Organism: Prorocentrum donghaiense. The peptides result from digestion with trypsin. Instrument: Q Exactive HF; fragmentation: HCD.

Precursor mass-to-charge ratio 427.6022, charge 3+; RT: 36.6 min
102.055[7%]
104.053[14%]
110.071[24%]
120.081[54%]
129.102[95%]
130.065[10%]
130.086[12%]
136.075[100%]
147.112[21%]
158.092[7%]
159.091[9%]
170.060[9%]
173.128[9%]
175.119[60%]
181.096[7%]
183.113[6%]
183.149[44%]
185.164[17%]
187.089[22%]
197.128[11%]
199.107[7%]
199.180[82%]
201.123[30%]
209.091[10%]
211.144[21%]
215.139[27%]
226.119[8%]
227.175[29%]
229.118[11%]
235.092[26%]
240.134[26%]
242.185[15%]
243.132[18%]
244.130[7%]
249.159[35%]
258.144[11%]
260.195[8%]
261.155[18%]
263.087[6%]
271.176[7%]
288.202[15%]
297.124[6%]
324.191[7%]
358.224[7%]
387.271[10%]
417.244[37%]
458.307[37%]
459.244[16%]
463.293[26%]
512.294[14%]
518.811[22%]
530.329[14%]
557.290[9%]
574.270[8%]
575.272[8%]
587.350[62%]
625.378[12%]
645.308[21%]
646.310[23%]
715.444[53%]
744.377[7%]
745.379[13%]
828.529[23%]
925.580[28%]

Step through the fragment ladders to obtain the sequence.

The 3+ precursor at m/z 427.6022 corresponds to a neutral mass of 1279.785 Da.

From the C-terminus, the y series, with water plus one proton (19.018) as its origin:
y1 175.119: +156.101 = R
y2 288.202: +113.083 = L/I
y3 387.271: +99.069 = V
y4 458.307: +71.036 = A
y5 587.350: +129.043 = E
y6 715.444: +128.094 = K
y7 828.529: +113.085 = L/I
y8 925.580: +97.051 = P
Beyond the last y ion, up to the whole peptide (MH+): 355.21 = an unresolved gap

The steps fix [355.21]PLKEAVLR, where a mass stands for residues that they leave open. Read L as L or I.

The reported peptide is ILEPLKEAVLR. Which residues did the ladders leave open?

The gap of 355.21 is ILE, calculated 355.211.
Calculated mass 1279.786 Da; observed 1279.785 Da.

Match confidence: very strong, 99%
Peaks accounted for:
  102.055 immonium E
  158.092 y1-17
  175.119 y1
  199.180 a2
  227.175 b2
  271.176 y2-17
  288.202 y2
  358.224 y6^2
  387.271 y3
  458.307 y4
  463.293 y8^2
  518.811 y9-18^2
  587.350 y5
  715.444 y6
  828.529 y7
  925.580 y8